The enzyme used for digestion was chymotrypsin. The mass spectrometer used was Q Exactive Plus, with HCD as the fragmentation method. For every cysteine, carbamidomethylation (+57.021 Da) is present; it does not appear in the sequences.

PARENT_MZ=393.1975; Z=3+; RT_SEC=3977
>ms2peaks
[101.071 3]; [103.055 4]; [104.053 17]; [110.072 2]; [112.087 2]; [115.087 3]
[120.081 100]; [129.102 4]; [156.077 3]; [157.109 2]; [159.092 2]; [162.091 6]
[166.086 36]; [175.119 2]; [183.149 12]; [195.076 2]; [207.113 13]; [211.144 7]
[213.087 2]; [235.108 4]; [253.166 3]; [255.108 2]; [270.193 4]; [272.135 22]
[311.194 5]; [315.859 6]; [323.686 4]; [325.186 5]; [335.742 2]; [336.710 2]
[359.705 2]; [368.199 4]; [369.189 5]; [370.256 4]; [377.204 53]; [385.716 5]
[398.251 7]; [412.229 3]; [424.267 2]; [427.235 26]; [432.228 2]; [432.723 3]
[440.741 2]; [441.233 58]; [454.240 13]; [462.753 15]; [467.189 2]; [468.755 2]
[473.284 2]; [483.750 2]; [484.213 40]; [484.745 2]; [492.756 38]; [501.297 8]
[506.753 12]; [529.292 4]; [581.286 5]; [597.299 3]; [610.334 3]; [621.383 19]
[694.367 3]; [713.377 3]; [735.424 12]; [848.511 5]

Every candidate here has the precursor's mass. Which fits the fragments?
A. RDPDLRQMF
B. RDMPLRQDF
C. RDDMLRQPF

A, peptide RDPDLRQMF.

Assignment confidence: 99%
Peaks accounted for: 101.071 immonium Q; 104.053 immonium M; 112.087 immonium R-NH3; 120.081 immonium F; 166.086 y1; 213.087 int. DP; 255.108 b2-NH3; 270.193 int. LR; 272.135 b2; 368.199 b6-H2O 2+; 369.189 b3; 377.204 b6 2+; 398.251 int. LRQ; 432.228 b7-H2O 2+; 432.723 b7-NH3 2+; 441.233 b7 2+; 467.189 b4-NH3; 484.213 b4; 506.753 b8 2+; 529.292 int. LRQM; 581.286 y4; 597.299 b5; 610.334 int. PDLRQ; 694.367 y5